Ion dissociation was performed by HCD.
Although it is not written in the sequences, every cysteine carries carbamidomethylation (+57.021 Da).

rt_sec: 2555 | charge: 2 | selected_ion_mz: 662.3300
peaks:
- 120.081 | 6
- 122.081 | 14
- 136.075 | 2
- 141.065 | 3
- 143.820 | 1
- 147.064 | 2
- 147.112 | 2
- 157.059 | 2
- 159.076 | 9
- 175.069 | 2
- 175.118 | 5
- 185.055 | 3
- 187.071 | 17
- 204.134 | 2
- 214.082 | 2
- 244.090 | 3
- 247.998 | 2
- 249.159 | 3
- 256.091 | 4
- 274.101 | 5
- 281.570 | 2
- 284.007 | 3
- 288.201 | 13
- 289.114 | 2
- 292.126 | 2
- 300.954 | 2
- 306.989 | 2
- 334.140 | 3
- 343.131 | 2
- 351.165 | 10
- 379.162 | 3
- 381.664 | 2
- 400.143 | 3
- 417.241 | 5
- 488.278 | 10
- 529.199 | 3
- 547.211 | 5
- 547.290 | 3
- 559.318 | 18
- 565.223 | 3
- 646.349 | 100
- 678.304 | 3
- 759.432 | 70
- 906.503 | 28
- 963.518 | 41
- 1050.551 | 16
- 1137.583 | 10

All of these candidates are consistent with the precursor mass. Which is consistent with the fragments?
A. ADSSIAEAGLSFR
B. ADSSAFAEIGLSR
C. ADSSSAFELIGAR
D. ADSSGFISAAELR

Answer D: ADSSGFISAAELR. The counts of b and y ions that match are 6 for A, 6 for B, 6 for C and 15 for D.

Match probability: 99%
Identified fragments: F immonium = 120.08; SS-H2O internal = 157.06; a2 = 159.08; SS internal = 175.07; y1 = 175.12; b2 = 187.07; b3-H2O = 256.09; b3 = 274.10; y2 = 288.20; SGF internal = 292.13; SSGF internal = 379.16; b5-H2O = 400.14; y3 = 417.24; y4 = 488.28; b6-H2O = 547.21; y5 = 559.32; b6 = 565.22; y6 = 646.35; b7 = 678.30; y7 = 759.43; y8 = 906.50; y9 = 963.52; y10 = 1050.55; y11 = 1137.58